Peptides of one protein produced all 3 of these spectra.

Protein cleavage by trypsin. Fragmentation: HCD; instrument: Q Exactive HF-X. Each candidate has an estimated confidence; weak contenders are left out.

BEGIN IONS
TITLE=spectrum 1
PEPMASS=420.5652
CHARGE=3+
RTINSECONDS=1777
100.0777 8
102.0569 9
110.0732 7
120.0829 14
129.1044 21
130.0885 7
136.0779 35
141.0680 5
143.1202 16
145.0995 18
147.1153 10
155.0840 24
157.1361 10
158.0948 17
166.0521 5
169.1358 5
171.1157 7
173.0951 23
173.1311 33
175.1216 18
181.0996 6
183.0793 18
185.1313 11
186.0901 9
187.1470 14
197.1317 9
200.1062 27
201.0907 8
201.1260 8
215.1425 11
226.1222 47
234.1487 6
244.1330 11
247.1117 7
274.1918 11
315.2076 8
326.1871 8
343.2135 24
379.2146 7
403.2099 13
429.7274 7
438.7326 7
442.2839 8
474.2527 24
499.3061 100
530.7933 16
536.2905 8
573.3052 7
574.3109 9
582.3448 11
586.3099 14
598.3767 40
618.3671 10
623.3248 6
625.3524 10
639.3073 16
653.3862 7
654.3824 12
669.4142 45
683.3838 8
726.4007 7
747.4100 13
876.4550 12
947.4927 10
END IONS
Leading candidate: AQIAEESDRLK
Estimated probability: 99%
Matched peaks: b2 (200.1062); y8(2+) (474.2527); y1-H2O (129.1044); b2-NH3 (183.0793); y9(2+) (530.7933); y10-NH3(2+) (586.3099); y6 (747.4100); y7 (876.4550); y8 (947.4927); y5 (618.3671); y1 (147.1153); imm(E) (102.0569); y7-H2O(2+) (429.7274); y1-NH3 (130.0885); y7(2+) (438.7326)
Probable co-eluting peptide: ATAVGVPAR, 2+, precursor 421.25. Ions: b2 (173.0951); y1 (175.1216); b3 (244.1330); y3 (343.2135); y4 (442.2839); y5 (499.3061); y6 (598.3767); y7 (669.4142)

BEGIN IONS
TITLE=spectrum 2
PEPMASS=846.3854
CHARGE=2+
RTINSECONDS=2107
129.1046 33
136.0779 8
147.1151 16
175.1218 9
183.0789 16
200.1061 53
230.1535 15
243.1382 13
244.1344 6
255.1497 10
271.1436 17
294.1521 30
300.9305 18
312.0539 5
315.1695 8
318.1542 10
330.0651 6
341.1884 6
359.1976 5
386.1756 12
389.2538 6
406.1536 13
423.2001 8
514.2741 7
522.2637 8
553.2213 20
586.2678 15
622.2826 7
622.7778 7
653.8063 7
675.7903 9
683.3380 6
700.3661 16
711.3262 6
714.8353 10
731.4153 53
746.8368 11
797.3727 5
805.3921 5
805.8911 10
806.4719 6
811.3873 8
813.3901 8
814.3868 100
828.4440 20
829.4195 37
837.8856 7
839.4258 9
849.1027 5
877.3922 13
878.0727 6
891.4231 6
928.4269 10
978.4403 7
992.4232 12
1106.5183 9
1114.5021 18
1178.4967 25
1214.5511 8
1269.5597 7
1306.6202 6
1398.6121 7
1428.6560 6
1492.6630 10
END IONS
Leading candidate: AQADKWDYQYEM[Oxidation]K
Estimated probability: 99%
Matched peaks: precursor-CH4SO(2+) (814.3868); b2 (200.1061); y1-H2O (129.1046); y2 (294.1521); y8 (1178.4967); y8-CH4SO (1114.5021); b3 (271.1436); y1 (147.1151); b2-NH3 (183.0789); y2-CH4SO (230.1535); y4 (586.2678); y6 (877.3922); y7 (992.4232); b4 (386.1756); y11(2+) (746.8368); y11-CH4SO(2+) (714.8353); y11 (1492.6630); b9 (1106.5183); y6-CH4SO (813.3901); int. ADK (315.1695); imm(Y) (136.0779); y4-CH4SO (522.2637); y3 (423.2001); b11 (1398.6121); b10 (1269.5597); b5 (514.2741); y9(2+) (653.8063); b8 (978.4403); y11-CH4SO (1428.6560); y10(2+) (711.3262); y3-CH4SO (359.1976); b7-H2O (797.3727)

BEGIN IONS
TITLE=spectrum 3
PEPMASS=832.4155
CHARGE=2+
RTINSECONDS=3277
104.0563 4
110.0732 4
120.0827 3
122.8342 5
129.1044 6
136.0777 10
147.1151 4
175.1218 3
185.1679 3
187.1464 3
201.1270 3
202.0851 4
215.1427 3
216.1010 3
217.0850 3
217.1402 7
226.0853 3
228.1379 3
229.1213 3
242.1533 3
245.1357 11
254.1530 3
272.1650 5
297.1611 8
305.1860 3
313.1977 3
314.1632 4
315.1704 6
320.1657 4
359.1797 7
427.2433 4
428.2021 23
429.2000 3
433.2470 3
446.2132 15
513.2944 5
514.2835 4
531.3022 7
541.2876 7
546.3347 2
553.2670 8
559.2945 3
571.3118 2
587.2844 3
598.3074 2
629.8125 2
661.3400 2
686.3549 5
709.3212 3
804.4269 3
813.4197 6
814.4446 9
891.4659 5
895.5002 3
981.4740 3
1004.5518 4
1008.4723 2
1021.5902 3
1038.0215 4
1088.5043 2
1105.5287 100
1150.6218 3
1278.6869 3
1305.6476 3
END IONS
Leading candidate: MLNSIPGLENASMMR
Estimated probability: 99%
Matched peaks: y10 (1105.5287); b4-H2O (428.2021); b4 (446.2132); b2 (245.1357); y10(2+) (553.2670); int. LNS-H2O (297.1611); b5-H2O (541.2876); a2 (217.1402); b3 (359.1797); a5 (531.3022); int. LNS (315.1704); imm(M) (104.0563); int. NS (202.0851); y1 (175.1218); int. SI (201.1270); b5 (559.2945); y12 (1305.6476); y6 (709.3212); int. LN (228.1379); y9 (1008.4723); y10-NH3 (1088.5043)
Probable co-eluting peptide: VATIQEFNTIIQTGK, 2+, precursor 831.97. Ions: y1 (147.1151); b3 (272.1650); y3 (305.1860); y4 (433.2470); y5 (546.3347); y10 (1150.6218); y11 (1278.6869)

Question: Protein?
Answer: tRNA uridine 5-carboxymethylaminomethyl modification enzyme MnmG (trmF, A0A1D2KGJ1, Brochothrix thermosphacta).

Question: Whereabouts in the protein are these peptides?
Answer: AQADKWDYQYEMK (99-111), MLNSIPGLENASMMR (325-339), AQIAEESDRLK (472-482).

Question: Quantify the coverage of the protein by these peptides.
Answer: 39 of the 631 residues, or 6%.